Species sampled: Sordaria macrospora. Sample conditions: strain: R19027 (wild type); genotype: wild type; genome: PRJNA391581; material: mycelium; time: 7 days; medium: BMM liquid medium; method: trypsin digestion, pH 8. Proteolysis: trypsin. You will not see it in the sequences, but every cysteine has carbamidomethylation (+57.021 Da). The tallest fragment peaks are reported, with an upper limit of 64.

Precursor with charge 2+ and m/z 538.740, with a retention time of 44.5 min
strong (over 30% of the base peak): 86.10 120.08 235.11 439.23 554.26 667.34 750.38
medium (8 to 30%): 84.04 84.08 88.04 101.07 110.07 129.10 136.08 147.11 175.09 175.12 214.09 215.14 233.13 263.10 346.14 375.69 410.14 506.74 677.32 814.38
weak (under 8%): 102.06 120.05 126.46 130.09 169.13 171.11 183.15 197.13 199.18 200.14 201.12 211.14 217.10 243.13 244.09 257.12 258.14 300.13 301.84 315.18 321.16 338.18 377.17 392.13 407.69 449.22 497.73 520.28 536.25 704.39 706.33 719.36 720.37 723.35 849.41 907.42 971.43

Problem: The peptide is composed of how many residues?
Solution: The peptide has 8 residues.

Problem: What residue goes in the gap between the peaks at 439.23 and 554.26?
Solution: The gap comes to 115.03. The residue that fits is aspartate (D), residue mass 115.03.

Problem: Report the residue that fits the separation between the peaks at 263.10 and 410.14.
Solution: A difference of 147.04 is observed; it matches methionine (M) with oxidation, residue mass 147.04.

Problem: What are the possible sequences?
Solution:
1. DFM(+15.99)IDTYR | 99%

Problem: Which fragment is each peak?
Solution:
235.11  a2
667.34  y5
86.10  Imm-L/I
554.26  y4
439.23  y3
750.38  y6-CH4SO
120.08  Imm-F
814.38  y6
410.14  b3
175.12  y1
263.10  b2
136.08  Imm-Y
88.04  a1
375.69  y6-CH4SO^2
506.74  parent-CH4SO^2
346.14  b3-CH4SO
392.13  b3-H2O
338.18  y2
321.16  y2-NH3
407.69  y6^2
536.25  y4-H2O

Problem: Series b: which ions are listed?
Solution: b2 and b3.

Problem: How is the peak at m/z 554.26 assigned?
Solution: Assignment for m/z 554.26: y4, i.e. the last 4 residues (DTYR), charge 1+.

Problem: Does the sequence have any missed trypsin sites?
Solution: There are none.